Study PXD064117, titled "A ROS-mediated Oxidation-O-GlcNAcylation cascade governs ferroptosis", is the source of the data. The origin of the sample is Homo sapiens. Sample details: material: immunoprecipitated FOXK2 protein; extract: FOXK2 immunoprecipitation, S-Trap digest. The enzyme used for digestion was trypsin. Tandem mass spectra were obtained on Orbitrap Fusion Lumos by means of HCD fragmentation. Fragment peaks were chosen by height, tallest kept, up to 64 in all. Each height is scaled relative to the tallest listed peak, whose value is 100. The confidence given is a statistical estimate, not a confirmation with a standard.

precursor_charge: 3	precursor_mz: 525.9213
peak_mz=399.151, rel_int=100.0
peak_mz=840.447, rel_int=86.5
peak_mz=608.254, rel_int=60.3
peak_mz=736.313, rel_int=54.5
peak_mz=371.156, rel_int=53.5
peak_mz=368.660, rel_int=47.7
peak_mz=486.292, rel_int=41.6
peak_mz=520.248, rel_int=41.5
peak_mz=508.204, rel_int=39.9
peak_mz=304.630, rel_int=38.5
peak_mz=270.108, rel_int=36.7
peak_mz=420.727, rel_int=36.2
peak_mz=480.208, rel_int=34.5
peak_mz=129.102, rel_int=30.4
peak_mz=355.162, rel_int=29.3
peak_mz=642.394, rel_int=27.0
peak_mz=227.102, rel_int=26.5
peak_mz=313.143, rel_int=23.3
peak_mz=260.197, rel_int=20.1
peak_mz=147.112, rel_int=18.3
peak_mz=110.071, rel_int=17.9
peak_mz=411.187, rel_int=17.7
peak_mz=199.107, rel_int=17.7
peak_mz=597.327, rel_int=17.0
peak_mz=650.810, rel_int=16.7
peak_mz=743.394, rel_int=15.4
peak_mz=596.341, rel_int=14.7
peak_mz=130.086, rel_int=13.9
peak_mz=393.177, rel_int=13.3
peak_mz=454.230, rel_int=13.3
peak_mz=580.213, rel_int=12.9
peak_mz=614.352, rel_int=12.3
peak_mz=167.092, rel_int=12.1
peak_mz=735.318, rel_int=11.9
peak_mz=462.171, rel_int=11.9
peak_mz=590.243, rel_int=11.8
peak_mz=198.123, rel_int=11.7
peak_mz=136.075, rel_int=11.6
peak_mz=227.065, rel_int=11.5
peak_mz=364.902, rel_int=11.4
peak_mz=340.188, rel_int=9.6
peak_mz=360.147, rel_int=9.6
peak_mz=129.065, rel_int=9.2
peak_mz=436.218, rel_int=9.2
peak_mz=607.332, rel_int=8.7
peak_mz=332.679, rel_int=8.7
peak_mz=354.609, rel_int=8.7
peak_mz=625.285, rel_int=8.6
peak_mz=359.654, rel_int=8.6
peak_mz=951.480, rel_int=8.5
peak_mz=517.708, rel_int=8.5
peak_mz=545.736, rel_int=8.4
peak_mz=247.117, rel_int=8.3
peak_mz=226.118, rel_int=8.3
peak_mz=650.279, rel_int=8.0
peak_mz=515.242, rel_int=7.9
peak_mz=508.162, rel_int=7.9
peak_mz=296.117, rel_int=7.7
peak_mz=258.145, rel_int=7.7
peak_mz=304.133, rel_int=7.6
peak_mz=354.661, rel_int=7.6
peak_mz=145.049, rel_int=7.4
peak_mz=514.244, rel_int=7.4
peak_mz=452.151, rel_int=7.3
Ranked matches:
1. (fo)-RHNGDQPEQPELK [75%]
Precursor neutral mass: 1574.742 Da
Fragment annotation: 110.071 [imm H], 129.102 [y1-18], 130.086 [y1-17], 147.112 [y1], 198.123 [QP-28 internal], 199.107 [PE-28 internal], 226.118 [QP internal], 227.102 [PE internal], 247.117 [b4(2+)], 260.197 [y2], 296.117 [b5-17(2+)], 304.630 [b5(2+)], 340.188 [PEL internal], 355.162 [QPE internal], 359.654 [b6-18(2+)], 360.147 [b6-17(2+)], 368.660 [b6(2+)], 420.727 [y7(2+)], 486.292 [y4], 520.248 [precursor-17(3+)], 545.736 [b9(2+)], 590.243 [b5-18], 596.341 [y5-18], 597.327 [y5-17], 608.254 [b5], 614.352 [y5], 736.313 [b6], 743.394 [y6], 840.447 [y7], 951.480 [y8-17]